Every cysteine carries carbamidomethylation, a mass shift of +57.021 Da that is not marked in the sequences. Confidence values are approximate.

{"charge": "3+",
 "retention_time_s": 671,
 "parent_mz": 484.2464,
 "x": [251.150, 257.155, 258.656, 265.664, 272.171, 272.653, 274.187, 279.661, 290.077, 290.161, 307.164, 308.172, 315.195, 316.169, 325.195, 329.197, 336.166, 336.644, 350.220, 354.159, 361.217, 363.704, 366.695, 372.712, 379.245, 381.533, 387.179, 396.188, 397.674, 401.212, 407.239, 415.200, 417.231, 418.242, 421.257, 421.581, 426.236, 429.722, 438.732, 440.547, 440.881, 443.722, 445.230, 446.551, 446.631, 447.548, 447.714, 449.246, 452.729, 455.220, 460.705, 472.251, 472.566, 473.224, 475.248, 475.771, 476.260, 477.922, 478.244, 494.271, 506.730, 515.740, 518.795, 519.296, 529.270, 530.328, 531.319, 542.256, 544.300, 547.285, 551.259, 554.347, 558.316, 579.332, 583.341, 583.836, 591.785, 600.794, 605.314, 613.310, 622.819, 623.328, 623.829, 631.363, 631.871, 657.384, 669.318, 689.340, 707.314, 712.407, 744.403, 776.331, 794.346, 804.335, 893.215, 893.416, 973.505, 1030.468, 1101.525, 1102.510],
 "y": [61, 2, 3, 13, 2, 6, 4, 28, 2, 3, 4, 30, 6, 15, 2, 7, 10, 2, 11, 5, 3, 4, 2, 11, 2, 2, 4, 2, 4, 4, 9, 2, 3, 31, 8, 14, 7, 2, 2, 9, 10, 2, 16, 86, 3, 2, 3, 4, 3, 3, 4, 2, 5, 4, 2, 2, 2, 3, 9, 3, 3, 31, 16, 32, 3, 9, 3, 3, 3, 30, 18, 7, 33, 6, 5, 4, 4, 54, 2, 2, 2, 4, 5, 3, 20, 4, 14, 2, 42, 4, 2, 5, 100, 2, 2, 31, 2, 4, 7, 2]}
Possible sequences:
  LHVAHVSCEGSVR	almost certain
Molecular formula: C60H99N21O19S
Monoisotopic mass: 1449.7147 Da
Precursor error: +1.9 ppm
Matched intensity: 70%
From protein: Dihydroorotase (pyrC, Q1D6L8)
Organism: Myxococcus xanthus
Order not fixed by the main ion series: V12-R13
Peaks accounted for:
251.15  b_2
274.19  y_2
279.66  b_5++
308.17  int HVA
329.20  b_6++
350.22  b_3
354.16  y_6++
361.22  y_3
363.70  b_7-H2O++
372.71  b_7++
397.67  y_7++
401.21  y_4-NH3
407.24  int VAHV
418.24  y_4
421.26  b_4
443.72  b_8-H2O++
445.23  int HVAH
446.55  y_12+++
452.73  b_8++
478.24  p-H2O+++
506.73  y_9-H2O++
515.74  y_9++
529.27  y_5-H2O
542.26  y_10-H2O++
547.29  y_5
551.26  y_10++
558.32  b_5
591.79  y_11-H2O++
600.79  y_11++
657.38  b_6
669.32  y_12++
707.31  y_6
776.33  y_7-H2O
794.35  y_7
893.42  y_8
1030.47  y_9
1101.53  y_10

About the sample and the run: The sample analysed here came from Myxococcus xanthus DK 1622. Sample conditions: strain: DK1622 background; material: cells. Proteolysis: trypsin. MS instrument: Orbitrap Exploris 480 | fragmentation: HCD.